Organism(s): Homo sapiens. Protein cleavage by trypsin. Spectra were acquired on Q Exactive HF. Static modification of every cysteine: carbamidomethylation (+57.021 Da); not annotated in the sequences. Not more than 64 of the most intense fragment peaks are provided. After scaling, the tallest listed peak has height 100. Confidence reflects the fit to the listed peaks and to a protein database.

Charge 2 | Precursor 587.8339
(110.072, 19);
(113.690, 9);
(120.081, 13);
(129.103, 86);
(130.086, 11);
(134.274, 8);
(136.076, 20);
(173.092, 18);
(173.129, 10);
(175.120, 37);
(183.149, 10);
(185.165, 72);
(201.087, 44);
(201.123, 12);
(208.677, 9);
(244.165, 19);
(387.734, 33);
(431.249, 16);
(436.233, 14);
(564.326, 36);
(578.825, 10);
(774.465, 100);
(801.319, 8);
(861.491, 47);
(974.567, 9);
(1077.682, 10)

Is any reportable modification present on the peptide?
Nope.

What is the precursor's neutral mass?
1173.653 Da, i.e. (m/z − 1.00728) × 2.

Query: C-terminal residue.
Arginine [R].

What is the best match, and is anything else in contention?
1. EALSPIKFNR (0.99)

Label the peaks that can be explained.
- 774.47: y6
- 861.49: y7
- 201.09: b2
- 175.12: y1
- 564.33: y4
- 387.73: y6(2+)
- 173.09: a2
- 431.25: y7(2+)
- 436.23: y3
- 120.08: immonium F
- 201.12: LS internal
- 578.83: prec-18(2+)
- 173.13: LS-28 internal
- 974.57: y8

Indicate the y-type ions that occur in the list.
y1, y3, y4, y6, y7 and y8.